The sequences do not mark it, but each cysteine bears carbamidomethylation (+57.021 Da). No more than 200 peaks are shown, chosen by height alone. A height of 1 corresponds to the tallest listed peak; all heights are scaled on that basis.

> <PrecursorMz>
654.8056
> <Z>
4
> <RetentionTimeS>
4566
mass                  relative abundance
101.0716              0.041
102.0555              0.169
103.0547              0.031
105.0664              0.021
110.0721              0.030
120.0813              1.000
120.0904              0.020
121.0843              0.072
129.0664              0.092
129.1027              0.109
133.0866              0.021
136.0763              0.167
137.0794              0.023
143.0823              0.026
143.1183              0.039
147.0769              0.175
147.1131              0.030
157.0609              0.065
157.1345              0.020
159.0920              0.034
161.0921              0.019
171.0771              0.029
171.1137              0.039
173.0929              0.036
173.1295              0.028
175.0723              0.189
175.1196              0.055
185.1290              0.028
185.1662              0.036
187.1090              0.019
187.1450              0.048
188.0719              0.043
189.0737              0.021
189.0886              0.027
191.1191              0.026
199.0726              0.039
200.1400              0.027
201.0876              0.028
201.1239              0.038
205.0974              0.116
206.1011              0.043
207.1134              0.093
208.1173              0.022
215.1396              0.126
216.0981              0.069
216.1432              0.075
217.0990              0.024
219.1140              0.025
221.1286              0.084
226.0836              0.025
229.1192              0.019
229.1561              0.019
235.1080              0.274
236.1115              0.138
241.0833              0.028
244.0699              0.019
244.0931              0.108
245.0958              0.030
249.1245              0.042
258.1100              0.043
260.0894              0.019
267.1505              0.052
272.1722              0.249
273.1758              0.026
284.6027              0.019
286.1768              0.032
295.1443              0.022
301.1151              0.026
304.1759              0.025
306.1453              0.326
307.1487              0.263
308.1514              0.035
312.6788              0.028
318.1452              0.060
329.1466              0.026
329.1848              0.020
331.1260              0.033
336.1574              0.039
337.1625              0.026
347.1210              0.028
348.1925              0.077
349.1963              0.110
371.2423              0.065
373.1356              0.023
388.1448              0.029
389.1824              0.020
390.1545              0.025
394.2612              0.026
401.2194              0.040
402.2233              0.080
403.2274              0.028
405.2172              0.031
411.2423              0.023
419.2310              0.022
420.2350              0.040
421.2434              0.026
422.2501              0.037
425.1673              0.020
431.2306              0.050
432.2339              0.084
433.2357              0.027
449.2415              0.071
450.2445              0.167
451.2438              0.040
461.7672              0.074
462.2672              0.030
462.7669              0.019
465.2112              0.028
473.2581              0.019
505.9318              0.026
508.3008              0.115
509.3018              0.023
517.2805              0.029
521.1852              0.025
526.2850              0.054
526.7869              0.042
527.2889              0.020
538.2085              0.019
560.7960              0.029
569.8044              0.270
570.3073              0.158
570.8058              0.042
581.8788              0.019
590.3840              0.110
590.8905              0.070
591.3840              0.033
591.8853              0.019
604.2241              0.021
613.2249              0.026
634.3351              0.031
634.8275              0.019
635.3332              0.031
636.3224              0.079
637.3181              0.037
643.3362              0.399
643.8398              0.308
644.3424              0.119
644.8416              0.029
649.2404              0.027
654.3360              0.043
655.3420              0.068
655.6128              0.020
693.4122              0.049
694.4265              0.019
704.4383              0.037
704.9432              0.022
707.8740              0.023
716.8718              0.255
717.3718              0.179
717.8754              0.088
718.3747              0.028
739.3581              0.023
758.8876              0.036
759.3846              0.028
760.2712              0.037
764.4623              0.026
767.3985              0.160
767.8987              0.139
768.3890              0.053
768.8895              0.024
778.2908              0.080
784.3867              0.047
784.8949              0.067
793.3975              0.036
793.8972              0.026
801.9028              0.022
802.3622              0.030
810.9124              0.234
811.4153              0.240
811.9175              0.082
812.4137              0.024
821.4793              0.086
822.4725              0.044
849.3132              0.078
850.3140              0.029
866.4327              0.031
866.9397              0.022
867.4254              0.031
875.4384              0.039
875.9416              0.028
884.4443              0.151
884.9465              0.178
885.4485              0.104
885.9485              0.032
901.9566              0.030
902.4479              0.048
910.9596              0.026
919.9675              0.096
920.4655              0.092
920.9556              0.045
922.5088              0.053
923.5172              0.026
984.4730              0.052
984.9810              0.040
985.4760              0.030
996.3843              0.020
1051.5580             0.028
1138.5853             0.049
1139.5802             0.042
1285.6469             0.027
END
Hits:
* SSSSGDQEAFSTFFSETGAGKHVPR (99%)
Modified residues: none | Elemental formula: C112H166N32O41 | Monoisotopic mass: 2615.1888 Da | Explained intensity: 67% | Bonds covered: 19 of 24 | Species: Marchantia polymorpha
Explained peaks:
  175.1196 y1
  272.1722 y2
  371.2423 y3
  508.3008 y4
  693.4122 y6
  764.4623 y7
  821.4793 y8
  411.2423 y8++
  922.5088 y9
  461.7672 y9++
  1051.5580 y10
  526.2850 y10++
  1138.5853 y11
  569.8044 y11++
  1285.6469 y12
  643.3362 y12++
  716.8718 y13++
  767.3985 y14++
  810.9124 y15++
  884.4443 y16++
  919.9675 y17++
  984.4730 y18++
  175.0723 b2
  521.1852 b6
  649.2404 b7
  778.2908 b8
  849.3132 b9
  996.3843 b10
  517.2805 y10-H2O++
  560.7960 y11-H2O++
  634.3351 y12-H2O++
  634.8275 y12-NH3++
  707.8740 y13-H2O++
  758.8876 y14-NH3++
  801.9028 y15-H2O++
  875.4384 y16-H2O++
  910.9596 y17-H2O++
  157.0609 b2-H2O
  244.0931 b3-H2O
  331.1260 b4-H2O
  388.1448 b5-H2O
  760.2712 b8-H2O
  147.0769 a2
  129.0664 GA internal
  161.0921 ST-CO internal
  171.0771 ST-H2O internal
  173.0929 EA-CO internal
  189.0886 ST internal
  191.1191 AF-CO internal
  201.0876 EA internal
  207.1134 FS-CO internal
  217.0990 FS-H2O internal
  219.1140 AF internal
  221.1286 TF-CO internal
  235.1080 FS internal
  249.1245 TF internal
  258.1100 QE internal
  260.0894 SGD internal
  267.1505 FF-CO internal
  295.1443 FF internal
  301.1151 GDQ internal
  306.1453 AFS internal
  318.1452 FST-H2O internal
  329.1466 QEA internal
  336.1574 FST internal
  347.1210 SSGD internal
  373.1356 DQE internal
  422.2501 GKHV internal
  101.0716 immonium Q
  102.0555 immonium E
  110.0721 immonium H
  120.0813 immonium F
  121.0843 immonium F M+1
  208.1173 FS-CO internal M+1
  245.0958 b3-H2O M+1
  273.1758 y2 M+1
  462.2672 y9++ M+1
  462.7669 y9++ M+2
  509.3018 y4 M+1
  526.7869 y10++ M+1
  527.2889 y10++ M+2
  570.3073 y11++ M+1
  570.8058 y11++ M+2
  643.8398 y12++ M+1
  644.3424 y12++ M+2
  644.8416 y12++ M+3
  717.3718 y13++ M+1
  717.8754 y13++ M+2
  718.3747 y13++ M+3
  759.3846 y14-NH3++ M+1
  767.8987 y14++ M+1
  811.4153 y15++ M+1
  811.9175 y15++ M+2
  812.4137 y15++ M+3
  850.3140 b9 M+1
  875.9416 y16-H2O++ M+1
  884.9465 y16++ M+1
  885.4485 y16++ M+2
  885.9485 y16++ M+3
  920.4655 y17++ M+1
  923.5172 y9 M+1
  984.9810 y18++ M+1
  985.4760 y18++ M+2
  1139.5802 y11 M+1

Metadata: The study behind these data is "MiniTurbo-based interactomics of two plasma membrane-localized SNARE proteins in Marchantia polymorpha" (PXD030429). Taxonomy: Marchantia polymorpha. Cleaved with trypsin. The measurements used Q Exactive as the mass spectrometer and HCD for fragmentation.